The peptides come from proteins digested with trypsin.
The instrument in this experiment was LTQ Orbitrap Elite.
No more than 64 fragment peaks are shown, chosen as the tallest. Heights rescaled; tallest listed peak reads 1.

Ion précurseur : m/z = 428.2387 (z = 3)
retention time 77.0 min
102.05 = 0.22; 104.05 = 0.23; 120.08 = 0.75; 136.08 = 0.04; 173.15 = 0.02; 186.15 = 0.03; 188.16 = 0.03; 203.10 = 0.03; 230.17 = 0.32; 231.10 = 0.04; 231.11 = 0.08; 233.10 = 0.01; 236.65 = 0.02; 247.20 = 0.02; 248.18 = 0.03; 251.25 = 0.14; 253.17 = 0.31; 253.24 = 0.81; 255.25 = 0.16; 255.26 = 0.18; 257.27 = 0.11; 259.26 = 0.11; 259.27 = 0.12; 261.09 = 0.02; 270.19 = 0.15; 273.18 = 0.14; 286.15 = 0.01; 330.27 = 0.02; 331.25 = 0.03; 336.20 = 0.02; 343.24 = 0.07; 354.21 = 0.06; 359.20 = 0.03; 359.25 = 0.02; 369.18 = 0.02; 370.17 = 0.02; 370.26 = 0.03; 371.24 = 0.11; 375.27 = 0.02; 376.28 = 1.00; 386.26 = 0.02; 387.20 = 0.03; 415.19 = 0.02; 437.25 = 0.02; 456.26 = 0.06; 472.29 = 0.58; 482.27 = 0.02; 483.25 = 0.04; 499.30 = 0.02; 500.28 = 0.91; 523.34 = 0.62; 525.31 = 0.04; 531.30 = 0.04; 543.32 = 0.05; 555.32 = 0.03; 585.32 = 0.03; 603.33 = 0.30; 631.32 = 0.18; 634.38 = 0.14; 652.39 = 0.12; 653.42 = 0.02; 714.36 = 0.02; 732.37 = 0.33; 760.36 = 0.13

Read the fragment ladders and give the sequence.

Neutral mass 1281.694 Da (precursor m/z 428.2387, 3+).

y series, C-terminal residue first, counted from water plus a proton (19.018):
y1 376.28: +357.26 = K(+229.16)
y2 523.34: +147.06 = F
y3 652.39: +129.05 = E
MH+ - last y ion: 630.31 = an open gap

The b-ion series, read from the N-terminus, with a start of 1.007 (one proton):
b2 270.19: +269.18 = a gap, perhaps L/I + R
b3 371.24: +101.05 = T
b4 500.28: +129.04 = E
b5 631.32: +131.04 = M
b6 760.36: +129.04 = E
Delta (MH+ - H2O - last b): 504.33 = a gap, perhaps F + K(+229.16)

What the steps support is <gap 269.18>TEMEFK[TMT6plex]; they leave the rest open.

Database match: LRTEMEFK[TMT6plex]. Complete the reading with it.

- LR: calculated 269.185, observed 269.18
The peptide's calculated mass is 1281.695 Da.

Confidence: 0.99
Fragment matches: 376.28 y1; 500.28 b4; 120.08 imm. F; 523.34 y2; 472.29 a4; 732.37 a6; 230.17 tag ion; 253.17 b2-NH3; 603.33 a5; 104.05 imm. M; 102.05 imm. E; 631.32 b5; 270.19 b2; 634.38 y3-H2O; 760.36 b6; 652.39 y3; 371.24 b3; 343.24 a3; 354.21 b3-NH3; 231.10 int TE; 483.25 b4-NH3; 585.32 y7^2; 203.10 int TE-CO; 387.20 int RTE; 261.09 int EM; 482.27 b4-H2O; 359.25 y1-NH3; 233.10 int EM-CO